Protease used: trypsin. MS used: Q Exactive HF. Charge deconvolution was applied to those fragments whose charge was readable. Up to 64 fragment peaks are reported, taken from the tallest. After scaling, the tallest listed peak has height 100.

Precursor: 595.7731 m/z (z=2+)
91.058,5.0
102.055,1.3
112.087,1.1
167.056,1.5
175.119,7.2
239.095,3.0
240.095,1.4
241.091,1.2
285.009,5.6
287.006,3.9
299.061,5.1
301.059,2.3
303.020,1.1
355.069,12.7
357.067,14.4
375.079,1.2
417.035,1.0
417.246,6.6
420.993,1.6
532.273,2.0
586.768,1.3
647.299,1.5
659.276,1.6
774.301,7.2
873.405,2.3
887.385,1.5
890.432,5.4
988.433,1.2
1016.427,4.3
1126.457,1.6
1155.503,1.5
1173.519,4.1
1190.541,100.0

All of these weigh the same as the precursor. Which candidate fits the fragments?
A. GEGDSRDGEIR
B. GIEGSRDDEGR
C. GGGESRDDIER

Final answer: C, GGGESRDDIER. Per candidate, the matched b and y ions number 4 for A, 2 for B and 9 for C.

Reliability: very strong
Peaks accounted for: 175.119 -> y1 | 417.246 -> y3 | 532.273 -> y4 | 647.299 -> y5 | 890.432 -> y7 | 659.276 -> b7 | 774.301 -> b8 | 887.385 -> b9 | 1016.427 -> b10 | 873.405 -> y7-NH3 | 988.433 -> a10 | 586.768 -> precursor-H2O^2+ | 1190.541 -> precursor | 102.055 -> immonium E | 112.087 -> immonium R-NH3